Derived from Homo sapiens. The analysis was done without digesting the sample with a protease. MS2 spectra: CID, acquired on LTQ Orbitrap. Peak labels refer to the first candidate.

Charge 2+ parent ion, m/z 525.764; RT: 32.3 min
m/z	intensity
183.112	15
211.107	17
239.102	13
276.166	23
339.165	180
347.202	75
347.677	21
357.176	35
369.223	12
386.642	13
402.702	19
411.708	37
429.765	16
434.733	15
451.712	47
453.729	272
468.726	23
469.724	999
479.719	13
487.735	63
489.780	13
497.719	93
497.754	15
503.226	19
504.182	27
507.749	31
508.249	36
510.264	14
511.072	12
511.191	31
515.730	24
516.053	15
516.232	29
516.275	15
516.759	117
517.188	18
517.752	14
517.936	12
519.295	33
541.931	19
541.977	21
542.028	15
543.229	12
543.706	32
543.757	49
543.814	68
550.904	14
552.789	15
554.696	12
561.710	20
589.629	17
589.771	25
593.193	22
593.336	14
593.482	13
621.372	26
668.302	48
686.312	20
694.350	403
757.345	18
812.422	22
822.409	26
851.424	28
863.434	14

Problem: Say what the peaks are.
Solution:
276.166 → y2 +TR
347.202 → y3 +A
510.264 → y4 +Y
694.350 → y6 +PS
347.677 → y6++
822.409 → y7 +Q
411.708 → y7++
357.176 → b3 +EVQ
402.702 → y7-H2O++
211.107 → b2-H2O
339.165 → b3-H2O
686.312 → b6-H2O
757.345 → b7-H2O
516.759 → prec-H2O++

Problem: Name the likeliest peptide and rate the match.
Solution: EVQPSYATR
Confidence in the match: very strong, 99%
Other contenders: none found